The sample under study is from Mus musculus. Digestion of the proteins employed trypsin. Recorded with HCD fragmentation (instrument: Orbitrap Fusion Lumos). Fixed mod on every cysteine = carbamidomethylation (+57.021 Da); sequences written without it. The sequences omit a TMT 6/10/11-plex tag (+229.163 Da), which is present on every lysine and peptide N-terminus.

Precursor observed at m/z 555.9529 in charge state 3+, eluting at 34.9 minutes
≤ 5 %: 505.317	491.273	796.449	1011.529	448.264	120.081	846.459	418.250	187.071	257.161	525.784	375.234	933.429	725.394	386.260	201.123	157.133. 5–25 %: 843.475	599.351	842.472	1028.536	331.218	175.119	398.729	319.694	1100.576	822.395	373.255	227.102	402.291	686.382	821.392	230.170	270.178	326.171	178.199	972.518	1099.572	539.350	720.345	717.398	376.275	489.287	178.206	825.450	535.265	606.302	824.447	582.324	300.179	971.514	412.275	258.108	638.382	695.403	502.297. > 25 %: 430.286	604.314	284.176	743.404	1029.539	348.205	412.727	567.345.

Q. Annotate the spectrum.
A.
175.119  y1
375.234  y3
535.265  y4
606.302  y5
720.345  y6
821.392  y7
331.218  b1
418.250  b2
489.287  b3
604.314  b4
717.398  b5
230.170  intact tag

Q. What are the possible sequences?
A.
#1 TSADLQTNACVTR	0.99
Another precursor seems to contribute: TVHAGEVGSPEVVR (3+, m/z 555.98): y3 373.255, b2 430.286, y4 502.297, b3 567.345, y5 599.351, b4 638.382, y6 686.382, b5 695.403, y7 743.404, b6 824.447, y8 842.472, y9 971.514, y10 1028.536, y11 1099.572